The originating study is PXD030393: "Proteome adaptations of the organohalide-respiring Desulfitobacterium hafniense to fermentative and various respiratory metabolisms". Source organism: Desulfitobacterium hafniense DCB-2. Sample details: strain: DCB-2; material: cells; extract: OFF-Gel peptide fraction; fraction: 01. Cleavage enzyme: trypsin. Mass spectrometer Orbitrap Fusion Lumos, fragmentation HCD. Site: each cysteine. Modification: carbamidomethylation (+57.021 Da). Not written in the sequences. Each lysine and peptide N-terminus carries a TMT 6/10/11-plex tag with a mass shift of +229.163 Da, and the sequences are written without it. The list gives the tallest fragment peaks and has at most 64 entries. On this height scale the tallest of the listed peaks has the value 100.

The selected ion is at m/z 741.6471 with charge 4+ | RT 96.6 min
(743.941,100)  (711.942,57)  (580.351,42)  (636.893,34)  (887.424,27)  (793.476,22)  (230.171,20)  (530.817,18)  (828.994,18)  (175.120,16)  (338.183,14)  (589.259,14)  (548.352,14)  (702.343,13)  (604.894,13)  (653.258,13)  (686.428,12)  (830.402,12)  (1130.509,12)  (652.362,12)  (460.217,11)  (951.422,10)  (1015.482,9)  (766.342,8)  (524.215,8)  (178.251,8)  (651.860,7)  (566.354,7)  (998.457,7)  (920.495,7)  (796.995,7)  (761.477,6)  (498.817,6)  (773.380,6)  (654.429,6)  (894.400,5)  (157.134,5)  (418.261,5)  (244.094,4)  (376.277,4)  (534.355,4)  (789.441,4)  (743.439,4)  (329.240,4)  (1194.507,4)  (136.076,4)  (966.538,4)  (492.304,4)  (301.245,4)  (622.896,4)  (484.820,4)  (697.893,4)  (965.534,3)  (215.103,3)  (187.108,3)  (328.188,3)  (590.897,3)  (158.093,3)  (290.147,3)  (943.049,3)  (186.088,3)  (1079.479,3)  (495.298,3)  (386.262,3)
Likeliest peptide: TM(ox)KPGAVLVDVAIDQGGAIESM(ox)DR [0.99]
Calculated mass: 2962.5509 Da
Bond coverage: 18 of 23
Protein match: Alanine dehydrogenase (Dhaf_2068, B8FRW7)
Species: Desulfitobacterium hafniense
Observed mass: 2962.559 Da
Assignments: b10^2 = 743.941; b7^2 = 580.351; b8^2 = 636.893; y9-64 = 887.424; b11^2 = 793.476; intact tag = 230.171; b6^2 = 530.817; b12^2 = 828.994; y1 = 175.120; y5-64 = 589.259; y6-64 = 702.343; y5 = 653.258; b9^2 = 686.428; y8-64 = 830.402; y11-64 = 1130.509; y4-64 = 460.217; y9 = 951.422; y10-64 = 1015.482; y6 = 766.342; y4 = 524.215; y7-64 = 773.380; y8 = 894.400; b3^2 = 418.261; int(DQ) = 244.094; y11 = 1194.507; int(VD) = 215.103; int(VD-28) = 187.108; int(LVD) = 328.188; y1-17 = 158.093; y2 = 290.147; b14^2 = 943.049; int(QG) = 186.088; y10 = 1079.479; b5^2 = 495.298